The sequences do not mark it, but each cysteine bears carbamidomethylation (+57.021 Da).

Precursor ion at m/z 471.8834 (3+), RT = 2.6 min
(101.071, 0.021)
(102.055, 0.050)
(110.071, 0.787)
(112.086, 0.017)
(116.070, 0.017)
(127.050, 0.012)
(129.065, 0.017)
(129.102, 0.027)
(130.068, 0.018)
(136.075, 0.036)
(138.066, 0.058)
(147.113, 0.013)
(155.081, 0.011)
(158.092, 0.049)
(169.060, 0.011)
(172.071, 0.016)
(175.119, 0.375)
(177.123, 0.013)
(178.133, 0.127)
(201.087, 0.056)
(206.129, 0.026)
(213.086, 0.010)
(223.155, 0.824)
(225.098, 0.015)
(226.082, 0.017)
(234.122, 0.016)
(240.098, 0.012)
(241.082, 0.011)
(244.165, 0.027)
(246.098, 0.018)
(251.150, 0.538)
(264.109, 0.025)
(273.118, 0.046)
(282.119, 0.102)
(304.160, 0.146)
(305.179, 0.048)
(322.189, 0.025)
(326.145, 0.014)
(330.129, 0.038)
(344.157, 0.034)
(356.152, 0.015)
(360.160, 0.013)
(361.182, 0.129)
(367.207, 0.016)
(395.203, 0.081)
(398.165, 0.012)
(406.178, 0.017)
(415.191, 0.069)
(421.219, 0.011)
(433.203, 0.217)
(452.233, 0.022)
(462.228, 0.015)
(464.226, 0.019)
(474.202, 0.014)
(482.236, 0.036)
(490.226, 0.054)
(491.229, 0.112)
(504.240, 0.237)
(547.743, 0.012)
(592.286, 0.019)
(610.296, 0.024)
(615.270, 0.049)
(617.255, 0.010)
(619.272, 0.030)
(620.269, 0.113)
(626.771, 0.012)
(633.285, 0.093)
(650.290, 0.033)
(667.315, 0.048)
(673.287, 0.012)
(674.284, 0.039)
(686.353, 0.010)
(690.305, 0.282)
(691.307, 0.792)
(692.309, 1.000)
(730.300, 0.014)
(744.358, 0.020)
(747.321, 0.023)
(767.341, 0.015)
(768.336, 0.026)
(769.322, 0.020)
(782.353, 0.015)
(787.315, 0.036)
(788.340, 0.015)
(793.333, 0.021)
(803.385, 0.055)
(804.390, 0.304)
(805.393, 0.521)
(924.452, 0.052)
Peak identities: 175.12 = y1 +R, 304.16 = y2 +E, 433.20 = y3 +E, 504.24 = y4 +A, 633.29 = y5 +E, 747.32 = y6 +N, 282.12 = b3 +GSH, 395.20 = b4 +I, 482.24 = b5 +S, 610.30 = b6 +Q, 667.32 = b7 +G, 491.23 = b10^2 +NEA, 620.27 = b12^2 +EE, 158.09 = y1-NH3, 415.19 = y3-H2O, 615.27 = y5-H2O, 730.30 = y6-NH3, 787.32 = y7-NH3, 626.77 = y11-NH3^2, 127.05 = b2-H2O, 264.11 = b3-H2O, 464.23 = b5-H2O, 592.29 = b6-H2O, 650.29 = b7-NH3, 367.21 = a4, 273.12 = int SQG, 330.13 = int EAE, 101.07 = imm(Q), 102.06 = imm(E), 110.07 = imm(H), 112.09 = imm(R-NH3)
Match: GSHISQGNEAEER
How sure: 0.99
Alternatives: none in contention
Molecular formula: C55H88N20O24 | Precursor mass error: +0.2 ppm | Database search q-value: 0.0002
Looks chimeric with: HIAEEADR, 2+, precursor 470.73. Ions: 251.15 = b2, 322.19 = b3, 361.18 = y3, 490.23 = y4, 690.31 = y6, 803.39 = y7

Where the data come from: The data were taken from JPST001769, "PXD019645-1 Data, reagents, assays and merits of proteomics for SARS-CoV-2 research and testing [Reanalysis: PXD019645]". Digestion: trypsin. Instrument | Orbitrap Fusion Lumos.